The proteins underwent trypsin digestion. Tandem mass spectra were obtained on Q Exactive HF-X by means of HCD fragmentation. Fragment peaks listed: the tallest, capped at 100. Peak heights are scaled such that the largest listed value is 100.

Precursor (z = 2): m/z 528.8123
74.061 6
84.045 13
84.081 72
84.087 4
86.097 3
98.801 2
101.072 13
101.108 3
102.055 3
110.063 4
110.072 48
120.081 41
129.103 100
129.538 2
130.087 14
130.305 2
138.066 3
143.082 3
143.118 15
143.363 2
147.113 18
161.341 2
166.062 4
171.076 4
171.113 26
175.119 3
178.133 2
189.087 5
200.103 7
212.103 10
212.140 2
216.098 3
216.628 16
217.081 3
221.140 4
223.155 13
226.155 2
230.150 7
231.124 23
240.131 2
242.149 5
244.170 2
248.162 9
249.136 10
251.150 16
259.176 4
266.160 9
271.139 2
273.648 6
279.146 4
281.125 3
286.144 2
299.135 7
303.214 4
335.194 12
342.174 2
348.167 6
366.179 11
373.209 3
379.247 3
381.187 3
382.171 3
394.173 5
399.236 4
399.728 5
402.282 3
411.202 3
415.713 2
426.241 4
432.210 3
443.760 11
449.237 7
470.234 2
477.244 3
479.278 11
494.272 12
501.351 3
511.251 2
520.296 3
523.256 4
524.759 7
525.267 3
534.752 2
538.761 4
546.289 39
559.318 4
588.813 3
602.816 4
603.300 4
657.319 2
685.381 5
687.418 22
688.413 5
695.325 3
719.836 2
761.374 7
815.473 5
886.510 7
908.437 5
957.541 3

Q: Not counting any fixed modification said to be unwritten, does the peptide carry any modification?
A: The answer is no.

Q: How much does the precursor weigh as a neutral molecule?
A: 1055.610 Da, from (m/z − 1.00728) × 2.

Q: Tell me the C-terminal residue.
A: Lysine (K).

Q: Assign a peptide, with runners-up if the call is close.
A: VAAQGEVVRK
Chance of being right: 99%

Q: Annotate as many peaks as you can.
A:
y(1)	147.113
y(2)	303.214
y(3)	402.282
y(4)	501.351
y(6)	687.418
y(7)	815.473
y(8)	886.510
y(8)++	443.760
y(9)	957.541
y(9)++	479.278
b(2)	171.113
b(3)	242.149
y(1)-H2O	129.103
y(1)-NH3	130.087
y(7)-H2O++	399.236
y(7)-NH3++	399.728
a(2)	143.118
precursor-NH3++	520.296
imm(E-H2O)	84.045
imm(K-NH3)	84.081
imm(Q)	101.072
imm(K)	101.108
imm(E)	102.055
Further peaks fit a co-eluting peptide: KHLDTKENTHFSQPNSTK (4+), giving y(2) 248.162, b(2) 266.160, y(3) 335.194, b(3) 379.247, y(4) 449.237, b(4) 494.272, y(5) 546.289, y(7) 761.374